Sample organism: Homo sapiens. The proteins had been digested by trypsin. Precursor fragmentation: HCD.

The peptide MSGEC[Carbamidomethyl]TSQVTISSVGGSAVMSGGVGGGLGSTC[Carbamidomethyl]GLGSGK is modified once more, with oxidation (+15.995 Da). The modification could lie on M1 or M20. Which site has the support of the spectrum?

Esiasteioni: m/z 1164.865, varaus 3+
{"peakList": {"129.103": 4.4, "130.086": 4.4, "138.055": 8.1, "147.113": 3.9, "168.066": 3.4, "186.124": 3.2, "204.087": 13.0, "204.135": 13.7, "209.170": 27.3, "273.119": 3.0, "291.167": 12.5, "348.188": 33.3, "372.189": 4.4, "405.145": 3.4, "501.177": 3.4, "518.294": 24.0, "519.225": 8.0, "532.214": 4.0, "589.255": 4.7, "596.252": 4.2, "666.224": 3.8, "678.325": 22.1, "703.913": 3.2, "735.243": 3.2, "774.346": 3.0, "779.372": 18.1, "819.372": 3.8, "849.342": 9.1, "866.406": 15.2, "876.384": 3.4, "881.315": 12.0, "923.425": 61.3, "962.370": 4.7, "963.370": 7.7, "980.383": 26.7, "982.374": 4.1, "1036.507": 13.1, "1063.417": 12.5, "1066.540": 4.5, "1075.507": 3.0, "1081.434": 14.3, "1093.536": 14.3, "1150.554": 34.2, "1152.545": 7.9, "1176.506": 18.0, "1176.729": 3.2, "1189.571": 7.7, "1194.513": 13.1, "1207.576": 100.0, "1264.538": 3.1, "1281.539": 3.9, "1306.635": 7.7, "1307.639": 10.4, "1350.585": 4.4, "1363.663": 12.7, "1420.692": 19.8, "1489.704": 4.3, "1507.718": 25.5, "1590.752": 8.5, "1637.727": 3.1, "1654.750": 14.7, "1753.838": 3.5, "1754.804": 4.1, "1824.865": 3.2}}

M20 carries the modification: MSGEC[Carbamidomethyl]TSQVTISSVGGSAVM[Oxidation]SGGVGGGLGSTC[Carbamidomethyl]GLGSGK. The assignment to M20 agrees with b9 at 980.383, b10 at 1081.434 and y19 at 1654.750, while the assignment to M1 does not.

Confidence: very strong
Marked peaks:
| m/z | ion |
|---|---|
| 129.103 | y1-H2O |
| 130.086 | y1-NH3 |
| 147.113 | y1 |
| 186.124 | y2-H2O |
| 204.135 | y2 |
| 273.119 | int. GGSA |
| 291.167 | y3 |
| 348.188 | y4 |
| 405.145 | b4 |
| 518.294 | y6 |
| 666.224 | b6 |
| 678.325 | y7 |
| 735.243 | b7-H2O |
| 779.372 | y8 |
| 819.372 | y19-NH3++ |
| 866.406 | y9 |
| 881.315 | b8 |
| 923.425 | y10 |
| 962.370 | b9-H2O |
| 980.383 | b9 |
| 1036.507 | y11 |
| 1063.417 | b10-H2O |
| 1081.434 | b10 |
| 1093.536 | y12 |
| 1150.554 | y13 |
| 1176.506 | b11-H2O |
| 1189.571 | y14-H2O |
| 1194.513 | b11 |
| 1207.576 | y14 |
| 1281.539 | b12 |
| 1306.635 | y15 |
| 1307.639 | y15 isotope |
| 1363.663 | y16 |
| 1420.692 | y17 |
| 1489.704 | y18-H2O |
| 1507.718 | y18 |
| 1590.752 | y19-CH4SO |
| 1654.750 | y19 |
| 1753.838 | y20 |
| 1824.865 | y21 |